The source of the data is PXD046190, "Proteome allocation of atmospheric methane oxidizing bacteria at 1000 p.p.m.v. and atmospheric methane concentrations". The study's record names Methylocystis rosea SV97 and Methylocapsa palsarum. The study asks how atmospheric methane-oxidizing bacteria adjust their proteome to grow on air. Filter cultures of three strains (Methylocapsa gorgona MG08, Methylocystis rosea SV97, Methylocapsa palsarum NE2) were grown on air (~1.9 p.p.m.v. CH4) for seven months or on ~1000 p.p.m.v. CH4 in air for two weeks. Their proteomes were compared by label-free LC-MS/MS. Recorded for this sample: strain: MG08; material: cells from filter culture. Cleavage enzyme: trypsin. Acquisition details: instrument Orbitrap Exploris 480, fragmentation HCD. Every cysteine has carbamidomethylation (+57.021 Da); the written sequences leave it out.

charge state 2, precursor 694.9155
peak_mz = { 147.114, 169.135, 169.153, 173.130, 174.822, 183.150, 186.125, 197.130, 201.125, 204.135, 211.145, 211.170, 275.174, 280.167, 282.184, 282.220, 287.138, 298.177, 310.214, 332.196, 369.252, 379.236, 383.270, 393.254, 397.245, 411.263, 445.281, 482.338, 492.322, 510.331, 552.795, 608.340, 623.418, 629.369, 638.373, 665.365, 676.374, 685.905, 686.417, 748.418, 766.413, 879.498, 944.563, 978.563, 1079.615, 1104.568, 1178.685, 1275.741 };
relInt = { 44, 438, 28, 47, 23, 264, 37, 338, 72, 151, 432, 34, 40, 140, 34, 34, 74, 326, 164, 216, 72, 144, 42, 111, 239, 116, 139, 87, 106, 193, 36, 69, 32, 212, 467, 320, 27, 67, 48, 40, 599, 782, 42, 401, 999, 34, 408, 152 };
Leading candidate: IPVTVITGYLGAGK, probability 50%; alternatively IPVTVLTGYLGAGK, probability 50%
Mass alone cannot separate the I and L versions.
Explained peaks for the leading candidate: {"147.114": "y1", "204.135": "y2", "275.174": "y3", "332.196": "y4", "445.281": "y5", "608.340": "y6", "665.365": "y7", "766.413": "y8", "879.498": "y9", "978.563": "y10", "1079.615": "y11", "1178.685": "y12", "1275.741": "y13", "638.373": "y13++", "211.145": "b2", "310.214": "b3", "411.263": "b4", "510.331": "b5", "623.418": "b6", "186.125": "y2-H2O", "629.369": "y13-H2O++", "393.254": "b4-H2O", "492.322": "b5-H2O", "183.150": "a2", "282.220": "a3", "383.270": "a4", "482.338": "a5", "685.905": "prec-H2O++", "169.135": "int(PV-CO)", "173.130": "int(VT-CO)", "197.130": "int(PV)", "201.125": "int(VT)", "280.167": "int(PVT-H2O)", "298.177": "int(PVT)", "397.245": "int(PVTV)"}